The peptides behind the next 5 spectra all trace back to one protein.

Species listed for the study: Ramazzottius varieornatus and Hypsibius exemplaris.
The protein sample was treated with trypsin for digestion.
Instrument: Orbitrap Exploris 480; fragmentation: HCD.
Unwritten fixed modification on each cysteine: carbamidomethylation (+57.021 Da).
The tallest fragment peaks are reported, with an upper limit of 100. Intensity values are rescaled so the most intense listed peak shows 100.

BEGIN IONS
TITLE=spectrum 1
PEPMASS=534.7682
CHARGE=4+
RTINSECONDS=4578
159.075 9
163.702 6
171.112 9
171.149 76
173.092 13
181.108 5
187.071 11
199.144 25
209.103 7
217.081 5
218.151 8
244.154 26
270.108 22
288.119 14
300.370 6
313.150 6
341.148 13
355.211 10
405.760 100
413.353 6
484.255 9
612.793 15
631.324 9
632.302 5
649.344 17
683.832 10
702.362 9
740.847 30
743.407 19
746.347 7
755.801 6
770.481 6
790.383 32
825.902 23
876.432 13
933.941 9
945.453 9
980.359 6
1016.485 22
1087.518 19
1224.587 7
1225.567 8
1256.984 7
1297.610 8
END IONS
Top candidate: VVADTAVNAAHAAQDAFEHAK, very high
Marked peaks: 218.151 is y2, 355.211 is y3, 484.255 is y4, 631.324 is y5, 702.362 is y6, 945.453 is y8, 1016.485 is y9, 1087.518 is y10, 1224.587 is y11, 612.793 is y11(2+), 683.832 is y13(2+), 740.847 is y14(2+), 790.383 is y15(2+), 825.902 is y16(2+), 876.432 is y17(2+), 933.941 is y18(2+), 199.144 is b2, 171.149 is a2, 159.075 is internal AD-CO, 171.112 is internal VA, 173.092 is internal TA, 181.108 is internal AH-CO, 187.071 is internal AD, 209.103 is internal AH, 270.108 is internal ADT-H2O, 288.119 is internal ADT

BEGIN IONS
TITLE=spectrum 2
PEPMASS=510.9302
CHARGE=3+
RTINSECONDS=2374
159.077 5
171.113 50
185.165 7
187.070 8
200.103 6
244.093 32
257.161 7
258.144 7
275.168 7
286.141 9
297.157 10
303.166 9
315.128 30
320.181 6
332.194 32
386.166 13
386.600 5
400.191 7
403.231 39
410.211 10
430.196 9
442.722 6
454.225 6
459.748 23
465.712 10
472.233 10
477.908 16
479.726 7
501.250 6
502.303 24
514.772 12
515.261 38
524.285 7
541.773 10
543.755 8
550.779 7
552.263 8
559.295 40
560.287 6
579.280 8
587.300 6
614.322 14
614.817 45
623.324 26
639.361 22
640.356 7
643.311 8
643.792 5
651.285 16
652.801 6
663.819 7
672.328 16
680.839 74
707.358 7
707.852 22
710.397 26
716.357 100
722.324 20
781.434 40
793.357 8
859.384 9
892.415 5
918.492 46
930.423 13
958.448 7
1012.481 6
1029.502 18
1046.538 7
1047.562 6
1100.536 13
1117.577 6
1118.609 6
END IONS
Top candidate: VADQAQHAAHVAGQK, very high
Marked peaks: 275.168 is y2, 332.194 is y3, 403.231 is y4, 502.303 is y5, 639.361 is y6, 320.181 is y6(2+), 710.397 is y7, 781.434 is y8, 918.492 is y9, 459.748 is y9(2+), 1046.538 is y10, 1117.577 is y11, 559.295 is y11(2+), 623.324 is y12(2+), 680.839 is y13(2+), 454.225 is y13(3+), 716.357 is y14(2+), 477.908 is y14(3+), 171.113 is b2, 286.141 is b3, 892.415 is b9, 1029.502 is b10, 257.161 is y2-H2O, 515.261 is y10-NH3(2+), 550.779 is y11-NH3(2+), 614.817 is y12-NH3(2+), 672.328 is y13-NH3(2+), 707.358 is y14-H2O(2+), 707.852 is y14-NH3(2+), 258.144 is a3, 159.077 is internal AD-CO, 187.070 is internal AD, 200.103 is internal QA, 244.093 is internal DQ, 315.128 is internal ADQ, 386.166 is internal ADQA

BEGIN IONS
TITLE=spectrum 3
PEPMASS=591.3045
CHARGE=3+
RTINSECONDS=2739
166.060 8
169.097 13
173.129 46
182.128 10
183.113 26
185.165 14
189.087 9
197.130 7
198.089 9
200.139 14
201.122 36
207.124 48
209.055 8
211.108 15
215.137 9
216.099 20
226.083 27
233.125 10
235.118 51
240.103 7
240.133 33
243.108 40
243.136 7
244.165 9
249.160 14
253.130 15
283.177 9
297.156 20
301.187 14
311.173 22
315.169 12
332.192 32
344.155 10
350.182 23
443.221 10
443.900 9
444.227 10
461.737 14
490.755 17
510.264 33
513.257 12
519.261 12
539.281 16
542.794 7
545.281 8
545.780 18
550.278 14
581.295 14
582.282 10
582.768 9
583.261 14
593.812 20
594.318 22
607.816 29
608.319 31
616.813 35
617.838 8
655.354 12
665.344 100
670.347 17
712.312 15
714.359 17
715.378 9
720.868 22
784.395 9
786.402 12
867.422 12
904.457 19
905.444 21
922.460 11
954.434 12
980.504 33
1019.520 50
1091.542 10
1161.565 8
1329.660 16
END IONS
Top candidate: VTNQPAAAPHAHNLPHP, very high
Marked peaks: 253.130 is y2, 350.182 is y3, 714.359 is y6, 922.460 is y8, 461.737 is y8(2+), 1019.520 is y9, 510.264 is y9(2+), 545.780 is y10(2+), 581.295 is y11(2+), 616.813 is y12(2+), 1329.660 is y13, 665.344 is y13(2+), 786.402 is y15(2+), 201.122 is b2, 315.169 is b3, 443.221 is b4, 235.118 is y2-H2O, 905.444 is y8-NH3, 720.868 is y14-NH3(2+), 183.113 is b2-H2O, 297.156 is b3-H2O, 173.129 is a2, 240.133 is internal PAA, 311.173 is internal PAAA, 344.155 is internal TNQ, 545.281 is internal PAAAPH

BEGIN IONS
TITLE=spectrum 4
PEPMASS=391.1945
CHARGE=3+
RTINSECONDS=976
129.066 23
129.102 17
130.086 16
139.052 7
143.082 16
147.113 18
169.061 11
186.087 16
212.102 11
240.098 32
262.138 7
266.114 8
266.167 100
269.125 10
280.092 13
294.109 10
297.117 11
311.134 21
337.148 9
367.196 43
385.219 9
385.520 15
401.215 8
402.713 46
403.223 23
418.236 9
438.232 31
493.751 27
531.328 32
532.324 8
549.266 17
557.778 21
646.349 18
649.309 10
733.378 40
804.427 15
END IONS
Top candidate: GQQ(-nh3)AASDLRDK, high
Marked peaks: 147.113 is y1, 262.138 is y2, 418.236 is y3, 531.328 is y4, 266.167 is y4(2+), 646.349 is y5, 733.378 is y6, 367.196 is y6(2+), 804.427 is y7, 402.713 is y7(2+), 438.232 is y8(2+), 493.751 is y9(2+), 557.778 is y10(2+), 186.087 is b2, 297.117 is b3, 129.102 is y1-H2O, 130.086 is y1-NH3, 401.215 is y3-NH3, 549.266 is y10-NH3(2+), 169.061 is b2-NH3, 280.092 is b3-NH3, 269.125 is a3, 385.520 is p-NH3(3+), 143.082 is internal AA, 212.102 is internal QQ(-nh3)-CO, 240.098 is internal QQ(-nh3), 311.134 is internal QQ(-nh3)A, 385.219 is internal DLR

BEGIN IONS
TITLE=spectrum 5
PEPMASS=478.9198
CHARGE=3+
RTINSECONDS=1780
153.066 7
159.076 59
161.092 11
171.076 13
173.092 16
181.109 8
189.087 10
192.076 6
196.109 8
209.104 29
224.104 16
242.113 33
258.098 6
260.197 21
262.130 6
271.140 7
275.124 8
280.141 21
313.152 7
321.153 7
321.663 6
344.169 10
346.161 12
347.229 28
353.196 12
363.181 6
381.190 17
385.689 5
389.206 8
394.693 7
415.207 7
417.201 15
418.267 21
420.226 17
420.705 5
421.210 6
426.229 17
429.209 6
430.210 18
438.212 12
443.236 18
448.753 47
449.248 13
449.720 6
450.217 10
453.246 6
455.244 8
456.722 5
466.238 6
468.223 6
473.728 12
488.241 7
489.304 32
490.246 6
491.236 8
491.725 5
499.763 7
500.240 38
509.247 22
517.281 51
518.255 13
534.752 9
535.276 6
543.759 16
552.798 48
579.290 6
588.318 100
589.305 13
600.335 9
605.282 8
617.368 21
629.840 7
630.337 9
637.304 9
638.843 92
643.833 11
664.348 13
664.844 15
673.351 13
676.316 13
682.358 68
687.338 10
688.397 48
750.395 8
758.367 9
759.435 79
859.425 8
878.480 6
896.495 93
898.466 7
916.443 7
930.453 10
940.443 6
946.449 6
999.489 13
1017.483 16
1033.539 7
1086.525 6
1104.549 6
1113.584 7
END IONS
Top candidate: ASTAAHHAAQAASIK, very high
Marked peaks: 260.197 is y2, 347.229 is y3, 418.267 is y4, 489.304 is y5, 688.397 is y7, 759.435 is y8, 896.495 is y9, 448.753 is y9(2+), 517.281 is y10(2+), 552.798 is y11(2+), 588.318 is y12(2+), 638.843 is y13(2+), 426.229 is y13(3+), 682.358 is y14(2+), 455.244 is y14(3+), 159.076 is b2, 676.316 is b7, 946.449 is b10, 473.728 is b10(2+), 1017.483 is b11, 509.247 is b11(2+), 600.335 is y6-NH3, 878.480 is y9-H2O, 629.840 is y13-H2O(2+), 673.351 is y14-H2O(2+), 242.113 is b3-H2O, 313.152 is b4-H2O, 500.240 is b11-H2O(2+), 161.092 is internal ST-CO, 171.076 is internal ST-H2O, 173.092 is internal TA, 181.109 is internal AH-CO, 189.087 is internal ST, 209.104 is internal AH, 271.140 is internal AAQ, 275.124 is internal HH, 280.141 is internal AAH, 346.161 is internal AHH, 381.190 is internal TAAH, 417.201 is internal AAHH, 630.337 is y13-H2O(2+)+i

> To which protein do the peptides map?
LEA5 (RvY_18026-1, A0A1D1W653, Ramazzottius varieornatus).

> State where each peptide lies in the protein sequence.
ASTAAHHAAQAASIK (72-86), GQQAASDLRDK (232-242), VVADTAVNAAHAAQDAFEHAK (432-452), VADQAQHAAHVAGQK (524-538), VTNQPAAAPHAHNLPHP (641-657).

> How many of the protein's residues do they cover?
In residues: 79 of 657, or 12%.